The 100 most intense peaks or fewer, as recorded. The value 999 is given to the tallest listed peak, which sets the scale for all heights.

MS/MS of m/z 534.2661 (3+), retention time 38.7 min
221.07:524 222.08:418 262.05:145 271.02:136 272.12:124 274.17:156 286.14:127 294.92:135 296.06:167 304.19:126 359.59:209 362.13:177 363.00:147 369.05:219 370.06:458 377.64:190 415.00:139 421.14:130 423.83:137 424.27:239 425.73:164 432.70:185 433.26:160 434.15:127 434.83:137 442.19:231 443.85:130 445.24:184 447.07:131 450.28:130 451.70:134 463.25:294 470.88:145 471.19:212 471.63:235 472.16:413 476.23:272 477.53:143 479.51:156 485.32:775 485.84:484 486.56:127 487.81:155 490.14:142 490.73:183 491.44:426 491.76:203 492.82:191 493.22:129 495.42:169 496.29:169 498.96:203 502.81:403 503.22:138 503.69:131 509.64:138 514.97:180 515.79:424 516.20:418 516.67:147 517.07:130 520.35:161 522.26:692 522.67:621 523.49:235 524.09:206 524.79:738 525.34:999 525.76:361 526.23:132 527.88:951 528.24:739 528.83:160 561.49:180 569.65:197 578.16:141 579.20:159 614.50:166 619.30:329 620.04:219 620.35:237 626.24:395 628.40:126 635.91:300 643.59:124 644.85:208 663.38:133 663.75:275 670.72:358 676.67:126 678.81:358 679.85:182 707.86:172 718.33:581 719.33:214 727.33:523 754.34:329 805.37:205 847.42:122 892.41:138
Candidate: QIDYVVEQYTNTK
ID confidence: probable
Modifications: none
Molecular formula: C71H109N17O25
Calculated mass: 1599.7781 Da
Precursor mass error: -1.0 ppm
Backbone bonds with an ion: 7 of 12
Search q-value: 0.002
Protein match: Prominin-1 (Prom1, O54990)
Location: 212-224
Taxon: Mus musculus
Observed mass: 1599.776 Da
Order not shown by the fragments: Q1-Y4, N11-K13
Peaks accounted for: 362.13 is y3, 377.64 is y6^2, 424.27 is b7^2, 442.19 is y7^2, 463.25 is y4, 491.76 is y8^2, 520.35 is b4, 528.24 is precursor-H2O^3, 619.30 is b5, 626.24 is y5, 718.33 is b6, 719.33 is b6 iso1, 754.34 is y6, 847.42 is b7

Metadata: Derived from Mus musculus. Sample details: material: retina. Enzyme: trypsin. The measurements used Orbitrap Eclipse as the mass spectrometer and CID for fragmentation. Fragment m/z values are accurate only to about 0.5.